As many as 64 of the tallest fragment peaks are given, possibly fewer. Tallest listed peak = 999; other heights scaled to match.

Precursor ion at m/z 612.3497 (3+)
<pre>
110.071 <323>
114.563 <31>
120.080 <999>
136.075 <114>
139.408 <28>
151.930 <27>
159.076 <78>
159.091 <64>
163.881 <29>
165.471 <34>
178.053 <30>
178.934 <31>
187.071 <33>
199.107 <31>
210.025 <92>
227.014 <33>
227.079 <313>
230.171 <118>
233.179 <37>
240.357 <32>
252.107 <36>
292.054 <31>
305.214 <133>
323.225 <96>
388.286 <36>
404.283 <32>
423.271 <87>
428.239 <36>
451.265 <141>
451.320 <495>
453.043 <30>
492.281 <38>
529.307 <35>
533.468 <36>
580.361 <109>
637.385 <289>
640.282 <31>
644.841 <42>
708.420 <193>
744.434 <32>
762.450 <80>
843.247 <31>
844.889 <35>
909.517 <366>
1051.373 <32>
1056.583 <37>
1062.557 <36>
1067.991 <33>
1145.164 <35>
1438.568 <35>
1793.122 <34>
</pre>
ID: TVLHPTIFFAAGEK[TMTpro]
Estimated confidence: high, 99%
Runners-up: none close
Modified residues: a TMTpro tag on K14
Chemical formula: C81[13C]7H136N18[15N]2O22
Intensity explained: 66%
Backbone bonds with an ion: 8 of 13
Neutral mass: 1834.027 Da
Marked peaks: 451.320 -> y1, 580.361 -> y2, 637.385 -> y3, 708.420 -> y4, 451.265 -> b4, 762.450 -> b7, 909.517 -> b8, 1056.583 -> b9, 744.434 -> b7-18, 423.271 -> a4, 159.076 -> internal-GE-28, 187.071 -> internal-GE, 199.107 -> internal-PT, 110.071 -> immonium H, 120.080 -> immonium F, 305.214 -> tag ion

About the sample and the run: Digestion: trypsin. Instrument: Orbitrap Exploris 480. Fragment peaks have been charge-reduced to 1+ wherever their charge could be determined.